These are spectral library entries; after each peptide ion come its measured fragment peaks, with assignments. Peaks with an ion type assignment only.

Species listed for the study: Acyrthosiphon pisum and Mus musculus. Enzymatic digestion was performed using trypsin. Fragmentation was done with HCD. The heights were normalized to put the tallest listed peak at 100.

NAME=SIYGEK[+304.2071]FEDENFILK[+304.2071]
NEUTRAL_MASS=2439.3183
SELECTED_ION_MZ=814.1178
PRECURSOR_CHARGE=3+
#mz	Int. [%]	ion
120.081	54	F immonium
136.076	49	Y immonium
216.098	8	int. EN-CO
244.093	5	int. EN
277.119	5	int. FE
305.215	21	intact tag
392.145	6	int. FED
451.321	84	y1
556.309	10	b7-H2O²⁺
564.405	100	y2
565.315	19	b7²⁺
629.836	22	b8²⁺
677.489	45	y3
687.350	11	b9²⁺
751.870	6	b10²⁺
808.892	10	b11²⁺
824.557	22	y4
938.601	13	y5
982.555	14	b6
1010.571	10	y11²⁺
1129.624	5	b7
1182.671	7	y7
1311.714	7	y8
END
Estimated probability: 99%